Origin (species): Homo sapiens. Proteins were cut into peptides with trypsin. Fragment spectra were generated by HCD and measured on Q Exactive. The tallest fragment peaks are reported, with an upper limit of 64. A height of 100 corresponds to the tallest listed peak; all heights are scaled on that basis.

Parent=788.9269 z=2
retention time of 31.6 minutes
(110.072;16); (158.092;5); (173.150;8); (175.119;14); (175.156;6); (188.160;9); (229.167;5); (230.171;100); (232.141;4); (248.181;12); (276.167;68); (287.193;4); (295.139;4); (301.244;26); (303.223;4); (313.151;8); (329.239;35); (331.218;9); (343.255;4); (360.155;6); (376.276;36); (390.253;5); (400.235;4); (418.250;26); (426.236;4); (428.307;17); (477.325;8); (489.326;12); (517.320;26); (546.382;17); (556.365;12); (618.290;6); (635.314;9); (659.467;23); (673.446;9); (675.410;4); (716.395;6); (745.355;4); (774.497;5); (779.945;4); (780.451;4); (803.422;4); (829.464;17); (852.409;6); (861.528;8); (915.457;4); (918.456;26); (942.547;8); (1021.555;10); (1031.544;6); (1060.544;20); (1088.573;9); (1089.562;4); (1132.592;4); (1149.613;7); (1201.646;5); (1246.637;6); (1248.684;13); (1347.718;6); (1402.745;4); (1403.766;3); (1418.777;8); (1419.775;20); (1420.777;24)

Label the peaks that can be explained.
230.171 [intact tag] | 276.167 [y2] | 517.320 [b3] | 418.250 [b2] | 1060.544 [y9] | 829.464 [b6] | 175.119 [y1] | 489.326 [a3] | 331.218 [b1] | 635.314 [y5] | 942.547 [b7] | 313.151 [internal PTN] | 360.155 [internal PFD] | 1246.637 [y11] | 618.290 [y5-NH3] | 390.253 [a2] | 158.092 [y1-NH3] | 303.223 [a1] | 1402.745 [b11] | 426.236 [internal PTNI] | 295.139 [internal PTN-H2O]

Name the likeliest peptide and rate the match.
[TMT6plex]-TSVPTNIPFDTR
Confidence: confident, 99%

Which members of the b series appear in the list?
b1, b2, b3, b6, b7 and b11.

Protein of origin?
Asporin (ASPN, Q9BXN1), residues 94 to 105.

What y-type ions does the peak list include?
y1, y2, y5, y9 and y11.